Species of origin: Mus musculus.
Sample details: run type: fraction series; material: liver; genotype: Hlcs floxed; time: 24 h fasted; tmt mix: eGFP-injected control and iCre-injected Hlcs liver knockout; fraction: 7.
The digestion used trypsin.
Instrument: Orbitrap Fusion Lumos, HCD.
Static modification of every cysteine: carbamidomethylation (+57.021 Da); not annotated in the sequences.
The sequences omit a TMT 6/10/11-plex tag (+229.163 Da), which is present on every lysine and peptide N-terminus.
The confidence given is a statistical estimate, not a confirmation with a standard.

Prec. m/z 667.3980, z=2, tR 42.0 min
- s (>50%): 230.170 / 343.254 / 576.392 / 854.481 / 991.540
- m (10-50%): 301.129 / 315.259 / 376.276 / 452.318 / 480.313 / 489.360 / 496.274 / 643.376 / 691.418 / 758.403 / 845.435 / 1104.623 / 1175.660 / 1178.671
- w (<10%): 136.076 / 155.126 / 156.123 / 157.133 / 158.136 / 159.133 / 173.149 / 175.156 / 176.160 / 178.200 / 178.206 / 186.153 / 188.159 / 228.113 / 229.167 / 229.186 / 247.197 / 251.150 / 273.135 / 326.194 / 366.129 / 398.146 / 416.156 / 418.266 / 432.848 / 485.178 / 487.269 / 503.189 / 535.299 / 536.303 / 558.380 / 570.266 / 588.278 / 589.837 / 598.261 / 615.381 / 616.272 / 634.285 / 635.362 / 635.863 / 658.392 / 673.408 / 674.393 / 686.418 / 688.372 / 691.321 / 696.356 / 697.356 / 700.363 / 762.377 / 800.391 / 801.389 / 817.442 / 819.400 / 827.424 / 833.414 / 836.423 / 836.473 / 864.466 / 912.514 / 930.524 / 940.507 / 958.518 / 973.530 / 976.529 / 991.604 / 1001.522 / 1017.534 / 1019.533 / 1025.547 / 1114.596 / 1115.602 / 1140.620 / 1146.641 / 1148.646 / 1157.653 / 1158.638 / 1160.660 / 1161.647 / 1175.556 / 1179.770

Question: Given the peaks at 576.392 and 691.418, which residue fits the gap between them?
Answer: A residue mass of 115.027, that of aspartate (D), matches the observed gap of 115.026.

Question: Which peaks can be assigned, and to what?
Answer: 376.276 y1; 489.360 y2; 576.392 y3; 691.418 y4; 854.481 y5; 991.540 y6; 496.274 y6^2; 343.254 b1; 480.313 b2; 643.376 b3; 758.403 b4; 845.435 b5; 958.518 b6; 558.380 y3-H2O; 673.408 y4-H2O; 674.393 y4-NH3; 836.473 y5-H2O; 973.530 y6-H2O; 487.269 y6-H2O^2; 827.424 b5-H2O; 940.507 b6-H2O; 315.259 a1; 452.318 a2; 615.381 a3; 817.442 a5; 930.524 a6; 658.392 p-H2O^2; 273.135 internal HY-CO; 301.129 internal HY; 366.129 internal YDS; 416.156 internal HYD; 503.189 internal HYDS; 136.076 imm. Y; 230.170 cleaved tag

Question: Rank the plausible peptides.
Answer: IHYDSIK
Posterior probability: 99%

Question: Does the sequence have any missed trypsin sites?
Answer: No site was missed.